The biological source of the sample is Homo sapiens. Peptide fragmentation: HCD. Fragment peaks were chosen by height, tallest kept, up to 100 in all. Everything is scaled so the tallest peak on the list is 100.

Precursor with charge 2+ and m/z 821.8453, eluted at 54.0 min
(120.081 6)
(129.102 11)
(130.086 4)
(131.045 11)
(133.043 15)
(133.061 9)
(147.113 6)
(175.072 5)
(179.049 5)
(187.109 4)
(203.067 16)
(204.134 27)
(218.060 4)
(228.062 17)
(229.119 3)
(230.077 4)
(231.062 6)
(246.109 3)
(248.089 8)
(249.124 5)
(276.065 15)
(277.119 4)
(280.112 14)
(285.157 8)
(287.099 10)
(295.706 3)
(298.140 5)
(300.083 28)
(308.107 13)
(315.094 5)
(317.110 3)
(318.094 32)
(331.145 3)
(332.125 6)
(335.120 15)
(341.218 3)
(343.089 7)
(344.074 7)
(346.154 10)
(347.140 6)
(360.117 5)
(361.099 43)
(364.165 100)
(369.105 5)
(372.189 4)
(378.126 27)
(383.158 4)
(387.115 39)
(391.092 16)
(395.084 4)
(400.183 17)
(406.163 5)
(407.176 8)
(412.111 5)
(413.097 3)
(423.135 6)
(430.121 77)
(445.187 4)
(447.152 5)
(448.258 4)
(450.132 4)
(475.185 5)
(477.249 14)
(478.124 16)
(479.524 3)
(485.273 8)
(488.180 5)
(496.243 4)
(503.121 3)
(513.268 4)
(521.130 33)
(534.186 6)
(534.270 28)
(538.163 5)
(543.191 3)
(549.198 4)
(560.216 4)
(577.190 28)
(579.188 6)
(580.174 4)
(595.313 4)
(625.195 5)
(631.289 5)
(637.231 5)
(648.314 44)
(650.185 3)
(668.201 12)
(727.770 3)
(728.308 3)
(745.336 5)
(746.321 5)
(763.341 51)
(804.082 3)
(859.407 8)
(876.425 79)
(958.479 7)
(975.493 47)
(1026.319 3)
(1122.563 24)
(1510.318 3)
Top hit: [+43.0058]-SDDC[+57.0215]FVLDNGLC[+57.0215]GK
P(correct): 0.99
Calculated monoisotopic mass: 1641.6763 Da | Intensity explained: 62% | Cleavages seen: 12 of 13 | From protein: Macrophage-capping protein (CAPG, P40121) | Taxon: Homo sapiens | Precursor neutral mass: 1641.676 Da | Order taken from the database: none
Peak labels: 147.113 = y1 | 204.134 = y2 | 364.165 = y3 | 477.249 = y4 | 534.270 = y5 | 648.314 = y6 | 763.341 = y7 | 876.425 = y8 | 975.493 = y9 | 1122.563 = y10 | 131.045 = b1 | 361.099 = b3 | 521.130 = b4 | 668.201 = b5 | 129.102 = y1-H2O | 130.086 = y1-NH3 | 187.109 = y2-NH3 | 346.154 = y3-H2O | 347.140 = y3-NH3 | 631.289 = y6-NH3 | 745.336 = y7-H2O | 746.321 = y7-NH3 | 859.407 = y8-NH3 | 228.062 = b2-H2O | 343.089 = b3-H2O | 503.121 = b4-H2O | 650.185 = b5-H2O | 203.067 = internal DD-CO | 218.060 = internal C[+57.0215]G | 229.119 = internal LD | 230.077 = internal DN | 231.062 = internal DD | 276.065 = internal DC[+57.0215] | 280.112 = internal C[+57.0215]F-CO | 285.157 = internal NGL | 287.099 = internal DNG | 308.107 = internal C[+57.0215]F | 331.145 = internal GLC[+57.0215] | 391.092 = internal DDC[+57.0215] | 400.183 = internal LDNG | 407.176 = internal C[+57.0215]FV | 423.135 = internal DC[+57.0215]F | 445.187 = internal NGLC[+57.0215] | 538.163 = internal DDC[+57.0215]F | 120.081 = immonium F | 133.043 = immonium C(cam)